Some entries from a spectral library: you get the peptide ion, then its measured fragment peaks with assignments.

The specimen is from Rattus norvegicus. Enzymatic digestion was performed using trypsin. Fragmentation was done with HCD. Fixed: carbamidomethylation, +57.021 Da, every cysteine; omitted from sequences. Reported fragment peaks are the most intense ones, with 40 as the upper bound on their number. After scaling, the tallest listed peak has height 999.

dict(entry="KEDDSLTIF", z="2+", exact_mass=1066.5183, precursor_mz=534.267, peak_list=[(103.039, 62), (120.081, 999, "imm. F"), (129.102, 93), (136.076, 112), (159.092, 93), (166.086, 897, "y1"), (167.056, 68), (173.129, 61, "int(SL-CO)"), (175.119, 70), (185.128, 86), (187.144, 73, "int(LT-CO)"), (197.128, 59, "int(LT-H2O)"), (201.124, 64, "int(SL)"), (215.140, 150, "int(LT)"), (225.042, 63), (233.166, 104), (239.096, 135), (261.160, 115, "y2-H2O"), (263.139, 64), (279.171, 188, "y2"), (287.175, 62), (299.062, 172), (321.131, 84), (332.197, 449), (386.178, 182, "b7-H2O++"), (417.287, 113), (428.724, 59), (523.813, 73), (529.257, 61), (531.288, 73), (532.293, 494), (575.231, 112, "b5"), (678.355, 64), (680.336, 84), (688.313, 249, "b6"), (753.338, 77), (771.354, 663, "b7-H2O"), (789.364, 622, "b7"), (884.435, 142, "b8-H2O"), (902.445, 306, "b8")])
Probability: 99%